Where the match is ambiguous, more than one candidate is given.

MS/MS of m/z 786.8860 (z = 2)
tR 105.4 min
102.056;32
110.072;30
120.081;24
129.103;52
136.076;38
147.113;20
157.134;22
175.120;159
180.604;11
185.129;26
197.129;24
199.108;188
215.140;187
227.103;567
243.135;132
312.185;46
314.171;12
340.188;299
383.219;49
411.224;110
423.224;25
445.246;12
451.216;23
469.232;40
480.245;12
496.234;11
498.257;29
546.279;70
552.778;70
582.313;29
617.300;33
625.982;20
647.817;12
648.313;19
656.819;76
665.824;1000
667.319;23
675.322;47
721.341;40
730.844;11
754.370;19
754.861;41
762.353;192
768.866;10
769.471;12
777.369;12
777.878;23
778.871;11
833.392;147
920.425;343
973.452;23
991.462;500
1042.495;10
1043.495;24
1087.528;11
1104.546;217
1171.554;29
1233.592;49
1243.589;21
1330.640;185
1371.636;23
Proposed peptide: LEPQ(deam)IASASEYAHR (confidence 0.99)
Formula: C68H105N19O24
Theoretical neutral mass: 1571.7580 Da
Mass error: -0.3 ppm
Source protein: Perilipin-3 (PLIN3, O60664)
Position in protein: 85-98
Organism: Homo sapiens
Neutral mass: 1571.757 Da
Order not shown by the fragments: L1-E2, A12-H13
Assignments:
mz,ion
665.824,y12++
227.103,EP internal
991.462,y9
920.425,y8
340.188,b3
1104.546,y10
762.353,y6
199.108,EP-CO internal
215.140,a2
1330.640,y12
175.120,y1
833.392,y7
243.135,b2
411.224,PQ(deam)IA internal
656.819,y12-H2O++
546.279,y4
552.778,y10++
383.219,y3
1233.592,y11
675.322,y5
721.341,y13-H2O++
469.232,b4
136.076,immonium Y
617.300,y11++
102.056,immonium E
110.072,immonium H
582.313,b5
498.257,PQ(deam)IAS internal
185.129,IA internal
777.878,prec-H2O++
451.216,b4-H2O
973.452,y9-H2O
157.134,IA-CO internal
1243.589,b12-H2O
314.171,Q(deam)IA internal
496.234,y9++
1087.528,y10-NH3

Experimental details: The sample under study is from Homo sapiens. Peptides were fragmented with HCD.